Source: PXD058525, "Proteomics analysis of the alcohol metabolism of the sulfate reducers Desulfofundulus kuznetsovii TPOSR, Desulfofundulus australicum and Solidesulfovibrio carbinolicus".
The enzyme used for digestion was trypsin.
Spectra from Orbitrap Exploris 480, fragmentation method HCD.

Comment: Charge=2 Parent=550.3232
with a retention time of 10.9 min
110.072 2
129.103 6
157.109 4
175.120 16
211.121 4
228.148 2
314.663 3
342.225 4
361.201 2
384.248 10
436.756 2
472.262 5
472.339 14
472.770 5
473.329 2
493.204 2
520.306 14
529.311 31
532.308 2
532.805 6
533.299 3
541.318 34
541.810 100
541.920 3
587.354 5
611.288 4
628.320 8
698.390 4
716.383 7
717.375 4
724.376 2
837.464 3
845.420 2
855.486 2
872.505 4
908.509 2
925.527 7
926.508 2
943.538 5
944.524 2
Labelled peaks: y(1) = 175.120, y(5) = 587.354, y(7) = 872.505, y(7)^2+ = 436.756, b(2) = 228.148, b(3) = 384.248, b(5) = 628.320, b(5)^2+ = 314.663, b(8) = 925.527, y(1)-H2O = 157.109, y(6)-H2O = 698.390, b(2)-NH3 = 211.121, b(5)-NH3 = 611.288, b(6)-NH3 = 724.376, b(7)-NH3 = 837.464, prec-H2O^2+ = 541.318, prec-NH3^2+ = 541.810
Peptide call: ARREDILAR (confidence 98%)
Modifications: none | Elemental formula: C45H82N18O14 | Matched intensity: 62% | Bonds covered: 5 of 8 | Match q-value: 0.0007 | Protein: NADP oxidoreductase (C3Y92_00830, A0A4P6HJ93) | Protein positions: 12-20 | Measured neutral mass: 1098.632 Da | Order not shown by the fragments: A1-R2, I6-A8